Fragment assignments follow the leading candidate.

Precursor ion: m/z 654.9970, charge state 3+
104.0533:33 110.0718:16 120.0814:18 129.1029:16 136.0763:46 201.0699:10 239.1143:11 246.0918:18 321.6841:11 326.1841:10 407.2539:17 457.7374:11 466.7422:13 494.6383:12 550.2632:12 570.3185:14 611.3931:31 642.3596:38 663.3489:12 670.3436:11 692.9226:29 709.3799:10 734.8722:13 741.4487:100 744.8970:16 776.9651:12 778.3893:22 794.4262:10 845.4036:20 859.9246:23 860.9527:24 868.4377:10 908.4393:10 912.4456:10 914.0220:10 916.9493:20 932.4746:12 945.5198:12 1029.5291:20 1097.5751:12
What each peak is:
ion	m/z
Imm-H	110.0718
Imm-F	120.0814
Imm-Y	136.0763
y3	326.1841
b3	407.2539
b7-H2O^2	457.7374
b7^2	466.7422
b4	570.3185
y8	868.4377
b7	932.4746
Sequence: RIHYFTNYGEGLWHVA, probability 80%
Precursor neutral mass: 1961.969 Da

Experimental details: organism=Desulfofundulus sp. TPOSR. Conditions of this sample: strain: TPOSR (DSM 110707); genome: GCF_011393055.1; material: cells; treatment: lactate (20 mM) as electron donor; time: mid-exponential phase. The protease used was trypsin. Fragmentation by HCD; spectra measured on Orbitrap Exploris 480.